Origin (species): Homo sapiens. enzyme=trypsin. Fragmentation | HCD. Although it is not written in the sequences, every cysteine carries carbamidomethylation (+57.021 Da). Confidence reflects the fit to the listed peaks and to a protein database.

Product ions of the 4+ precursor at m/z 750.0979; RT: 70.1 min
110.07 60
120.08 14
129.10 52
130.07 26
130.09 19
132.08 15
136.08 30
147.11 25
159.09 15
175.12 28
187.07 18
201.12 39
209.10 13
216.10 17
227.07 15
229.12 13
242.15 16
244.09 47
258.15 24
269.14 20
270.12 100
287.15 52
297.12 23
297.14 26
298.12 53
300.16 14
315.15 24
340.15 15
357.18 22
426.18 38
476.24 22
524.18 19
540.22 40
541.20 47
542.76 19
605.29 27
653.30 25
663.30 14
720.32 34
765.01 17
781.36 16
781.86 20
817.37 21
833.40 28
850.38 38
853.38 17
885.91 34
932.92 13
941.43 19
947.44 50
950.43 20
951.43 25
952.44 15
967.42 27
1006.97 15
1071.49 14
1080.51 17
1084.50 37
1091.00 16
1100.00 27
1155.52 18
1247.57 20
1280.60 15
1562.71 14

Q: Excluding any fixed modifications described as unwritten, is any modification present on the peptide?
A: None to report.

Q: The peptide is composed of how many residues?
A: 25 residues long.

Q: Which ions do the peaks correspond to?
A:
- 147.11: y(1) +K
- 476.24: y(4) +NSQ
- 605.29: y(5) +E
- 720.32: y(6) +D
- 833.40: y(7) +L
- 947.44: y(8) +N
- 1084.50: y(9) +H
- 542.76: y(9)^2
- 1247.57: y(10) +Y
- 1562.71: y(13) +TDV
- 781.86: y(13)^2
- 850.38: y(14)^2 +H
- 885.91: y(15)^2 +A
- 950.43: y(16)^2 +E
- 1006.97: y(17)^2 +I
- 1071.49: y(18)^2 +E
- 1100.00: y(19)^2 +G
- 315.15: b(2) +QW
- 129.10: y(1)-H2O
- 130.09: y(1)-NH3
- 258.15: y(2)-NH3
- 941.43: y(16)-H2O^2
- 1091.00: y(19)-H2O^2
- 1155.52: y(20)-NH3^2
- 297.14: b(2)-H2O
- 298.12: b(2)-NH3
- 426.18: b(3)-NH3
- 540.22: b(4)-H2O
- 541.20: b(4)-NH3
- 653.30: b(5)-H2O
- 781.36: b(6)-H2O
- 967.42: b(8)-H2O
- 1080.51: b(9)-H2O
- 1280.60: b(11)-H2O
- 817.37: b(14)-H2O^2
- 287.15: a(2)
- 187.07: int GE
- 201.12: int DL-CO
- 209.10: int AH
- 216.10: int SQ
- 229.12: int DL
- 242.15: int LQ
- 244.09: int QD
- 300.16: int GEI
- 357.18: int QDL
- 110.07: imm. H
- 136.08: imm. Y
- 159.09: imm. W

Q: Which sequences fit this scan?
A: QWQDLQGEIEAHTDVYHNLDENSQK (99%)

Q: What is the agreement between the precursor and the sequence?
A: Theoretical m/z 750.0957; mass error +2.9 ppm.

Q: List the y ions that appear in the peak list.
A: y1, y4, y5, y6, y7, y8, y9, y10, y13, y14, y15, y16, y17, y18 and y19.

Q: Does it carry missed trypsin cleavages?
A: None present.